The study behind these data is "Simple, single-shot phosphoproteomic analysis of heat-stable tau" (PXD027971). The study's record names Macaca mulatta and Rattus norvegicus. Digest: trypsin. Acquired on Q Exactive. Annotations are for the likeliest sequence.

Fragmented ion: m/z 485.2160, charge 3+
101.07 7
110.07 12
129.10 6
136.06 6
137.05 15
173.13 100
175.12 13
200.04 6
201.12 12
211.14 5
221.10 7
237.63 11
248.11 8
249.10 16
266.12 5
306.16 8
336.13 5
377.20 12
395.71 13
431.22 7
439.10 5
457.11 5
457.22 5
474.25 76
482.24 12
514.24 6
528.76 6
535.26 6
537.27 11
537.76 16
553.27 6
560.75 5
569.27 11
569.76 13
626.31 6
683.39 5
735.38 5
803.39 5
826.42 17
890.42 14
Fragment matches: y1 = 175.12 | y2 = 306.16 | y3 = 377.20 | y4 = 474.25 | y4^2 = 237.63 | b2 = 201.12 | b5 = 553.27 | y4-17 = 457.22 | y7-98 = 803.39 | y8-98 = 890.42 | y9-98^2 = 514.24 | b5-18 = 535.26 | b7-98 = 735.38 | a2 = 173.13 | int QH = 266.12 | imm Q = 101.07 | imm H = 110.07
Peptide call: SIQHSIS[Phospho]M[Oxidation]PAMR
How sure: 0.95
Modified residues: phosphorylation on S7 and oxidation on M8; Elemental formula: C56H97N18O21PS2; Explained intensity: 59%; Bonds covered: 6 of 11; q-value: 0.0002